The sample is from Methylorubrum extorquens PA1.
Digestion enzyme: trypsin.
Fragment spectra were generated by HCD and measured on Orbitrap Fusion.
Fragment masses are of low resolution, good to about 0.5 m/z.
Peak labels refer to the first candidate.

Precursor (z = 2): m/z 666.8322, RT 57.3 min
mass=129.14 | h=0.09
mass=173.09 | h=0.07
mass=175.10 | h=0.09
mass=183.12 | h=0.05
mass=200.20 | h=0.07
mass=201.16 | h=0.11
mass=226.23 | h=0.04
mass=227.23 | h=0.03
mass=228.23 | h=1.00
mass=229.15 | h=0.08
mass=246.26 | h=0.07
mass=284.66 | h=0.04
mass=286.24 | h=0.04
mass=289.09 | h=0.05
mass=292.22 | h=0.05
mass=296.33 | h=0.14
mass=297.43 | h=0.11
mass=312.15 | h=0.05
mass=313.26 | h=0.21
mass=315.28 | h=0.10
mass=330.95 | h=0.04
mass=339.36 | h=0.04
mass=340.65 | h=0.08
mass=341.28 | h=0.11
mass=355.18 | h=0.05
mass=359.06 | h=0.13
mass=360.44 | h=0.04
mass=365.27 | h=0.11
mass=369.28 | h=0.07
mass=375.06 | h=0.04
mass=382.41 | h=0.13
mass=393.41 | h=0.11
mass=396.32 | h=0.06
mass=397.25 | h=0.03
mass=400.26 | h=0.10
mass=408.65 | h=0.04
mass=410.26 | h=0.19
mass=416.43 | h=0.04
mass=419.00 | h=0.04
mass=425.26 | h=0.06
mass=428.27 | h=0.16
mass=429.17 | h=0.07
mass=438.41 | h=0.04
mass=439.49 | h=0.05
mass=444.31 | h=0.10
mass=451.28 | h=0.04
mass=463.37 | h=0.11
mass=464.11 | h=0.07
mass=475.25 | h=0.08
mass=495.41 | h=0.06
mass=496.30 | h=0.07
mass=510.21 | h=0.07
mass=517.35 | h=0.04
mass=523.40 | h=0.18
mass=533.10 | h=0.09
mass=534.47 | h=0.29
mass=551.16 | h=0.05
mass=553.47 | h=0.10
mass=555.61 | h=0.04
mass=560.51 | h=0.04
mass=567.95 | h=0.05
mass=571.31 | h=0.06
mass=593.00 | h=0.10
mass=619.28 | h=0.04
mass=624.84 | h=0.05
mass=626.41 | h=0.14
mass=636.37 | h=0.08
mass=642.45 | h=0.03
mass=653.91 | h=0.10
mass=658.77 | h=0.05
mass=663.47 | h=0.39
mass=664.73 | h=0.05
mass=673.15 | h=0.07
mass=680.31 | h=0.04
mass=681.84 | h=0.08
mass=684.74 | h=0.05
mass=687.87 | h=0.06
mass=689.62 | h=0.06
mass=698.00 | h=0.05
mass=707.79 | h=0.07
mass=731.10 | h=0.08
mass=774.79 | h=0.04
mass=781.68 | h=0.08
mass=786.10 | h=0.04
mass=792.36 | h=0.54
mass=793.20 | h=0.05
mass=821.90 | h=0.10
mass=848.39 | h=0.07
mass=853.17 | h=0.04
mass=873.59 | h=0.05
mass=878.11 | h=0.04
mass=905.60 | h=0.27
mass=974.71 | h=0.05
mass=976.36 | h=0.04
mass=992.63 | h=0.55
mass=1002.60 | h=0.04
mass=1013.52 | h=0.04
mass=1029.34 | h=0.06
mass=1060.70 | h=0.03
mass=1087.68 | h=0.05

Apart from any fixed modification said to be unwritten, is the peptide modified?
Yes. On the peptide: carbamidomethylation on C10.

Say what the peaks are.
- y3 +C(+57.02)QR, 463.37
- y4 +A, 534.47
- y5 +E, 663.47
- y6 +E, 792.36
- y7 +L, 905.60
- y8 +S, 992.63
- y9++ +L, 553.47
- b3 +GGL, 228.23
- b4 +L, 341.28
- b5 +S, 428.27
- y2-NH3, 286.24
- y4-NH3, 517.35
- y7-H2O++, 444.31
- y9-H2O, 1087.68
- b5-H2O, 410.26
- b6-H2O, 523.40
- a3, 200.20
- a10, 1002.60
- y6 isotope, 793.20

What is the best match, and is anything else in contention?
GGLLSLEEAC(+57.02)QR
Chance of being right: 0.99

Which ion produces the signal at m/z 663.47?
That's y5 at m/z 663.47, in other words the last 5 residues (EACQR), charge 1+.